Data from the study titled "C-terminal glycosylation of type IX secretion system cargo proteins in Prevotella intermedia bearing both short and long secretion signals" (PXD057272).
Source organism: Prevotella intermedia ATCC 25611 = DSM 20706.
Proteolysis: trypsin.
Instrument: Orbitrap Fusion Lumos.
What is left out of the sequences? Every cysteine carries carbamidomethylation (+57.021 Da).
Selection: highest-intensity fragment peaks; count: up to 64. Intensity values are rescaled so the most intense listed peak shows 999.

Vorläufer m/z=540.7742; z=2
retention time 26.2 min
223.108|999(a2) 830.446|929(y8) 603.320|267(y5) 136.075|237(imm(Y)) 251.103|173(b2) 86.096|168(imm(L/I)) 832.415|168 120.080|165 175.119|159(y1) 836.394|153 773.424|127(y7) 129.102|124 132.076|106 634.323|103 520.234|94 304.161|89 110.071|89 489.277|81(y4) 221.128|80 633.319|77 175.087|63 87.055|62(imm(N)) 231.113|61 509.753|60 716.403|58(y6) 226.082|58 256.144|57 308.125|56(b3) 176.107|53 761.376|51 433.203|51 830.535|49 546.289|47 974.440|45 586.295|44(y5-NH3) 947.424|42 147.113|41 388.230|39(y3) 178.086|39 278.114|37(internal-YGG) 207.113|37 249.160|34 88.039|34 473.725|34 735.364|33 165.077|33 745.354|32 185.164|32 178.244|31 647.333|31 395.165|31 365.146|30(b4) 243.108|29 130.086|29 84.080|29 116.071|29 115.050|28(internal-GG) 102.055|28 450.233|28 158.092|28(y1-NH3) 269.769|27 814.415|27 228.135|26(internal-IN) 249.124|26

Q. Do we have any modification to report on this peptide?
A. Nope.

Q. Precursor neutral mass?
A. Computed: 1079.534 Da. Method: (m/z − 1.00728) × 2.

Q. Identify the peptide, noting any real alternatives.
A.
#1 SYGGINTNVR (0.99)
Another precursor seems to contribute: FTANTIEER, 2+, precursor 540.77. Ions: b2 249.124, y2 304.161, y3 433.203, y4 546.289, y5 647.333, y6 761.376, y7 832.415